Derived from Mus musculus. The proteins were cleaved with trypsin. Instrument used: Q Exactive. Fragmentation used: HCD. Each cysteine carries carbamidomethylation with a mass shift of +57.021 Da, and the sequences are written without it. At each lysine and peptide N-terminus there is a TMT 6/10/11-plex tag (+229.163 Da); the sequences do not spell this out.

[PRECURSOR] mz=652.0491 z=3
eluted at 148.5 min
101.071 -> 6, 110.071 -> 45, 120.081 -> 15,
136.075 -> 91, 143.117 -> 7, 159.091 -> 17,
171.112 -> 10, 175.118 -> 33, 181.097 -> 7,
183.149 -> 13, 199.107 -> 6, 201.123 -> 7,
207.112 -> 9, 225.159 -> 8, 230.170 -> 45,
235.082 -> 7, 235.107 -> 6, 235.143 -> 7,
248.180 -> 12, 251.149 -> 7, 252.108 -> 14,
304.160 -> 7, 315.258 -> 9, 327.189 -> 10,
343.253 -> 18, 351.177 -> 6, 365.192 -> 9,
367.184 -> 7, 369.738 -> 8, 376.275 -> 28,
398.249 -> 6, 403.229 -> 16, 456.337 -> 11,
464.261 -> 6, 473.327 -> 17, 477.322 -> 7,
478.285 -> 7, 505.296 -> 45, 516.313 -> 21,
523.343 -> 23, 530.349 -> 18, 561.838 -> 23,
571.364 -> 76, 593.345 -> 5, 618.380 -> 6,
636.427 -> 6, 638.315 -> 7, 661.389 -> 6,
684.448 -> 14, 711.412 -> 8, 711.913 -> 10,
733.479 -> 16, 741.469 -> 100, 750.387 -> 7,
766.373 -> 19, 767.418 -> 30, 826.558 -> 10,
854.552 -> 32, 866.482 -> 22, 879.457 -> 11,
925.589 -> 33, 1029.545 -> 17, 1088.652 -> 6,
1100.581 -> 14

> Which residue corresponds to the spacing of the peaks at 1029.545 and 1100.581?
Taking the difference yields 71.036, in agreement with alanine (A), residue mass 71.037.

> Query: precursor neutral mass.
Neutral mass = 3 × (m/z − 1.00728) = 1953.125 Da.

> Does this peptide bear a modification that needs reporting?
Nope.

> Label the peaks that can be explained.
- 110.071: imm(H)
- 136.075: imm(Y)
- 143.117: int IG-CO
- 171.112: int IG
- 175.118: y1
- 207.112: int AY-CO
- 230.170: tag ion
- 235.107: int AY
- 251.149: int HL
- 252.108: int NH
- 304.160: y2
- 315.258: a1
- 327.189: y5++
- 343.253: b1
- 351.177: int VNH
- 365.192: int NHL
- 403.229: y3
- 456.337: b2
- 464.261: int VNHL
- 516.313: y4
- 571.364: b3
- 684.448: b4
- 741.469: b5
- 750.387: y6-NH3
- 767.418: y6
- 826.558: a6
- 854.552: b6
- 866.482: y7
- 925.589: b7
- 1029.545: y8
- 1088.652: b8
- 1100.581: y9

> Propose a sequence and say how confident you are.
ILDIGLAYVNHLVER
Confidence: confident, 99%

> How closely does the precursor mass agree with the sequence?
Theoretical m/z 652.0490; mass error +0.2 ppm.

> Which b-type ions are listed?
b1, b2, b3, b4, b5, b6, b7 and b8.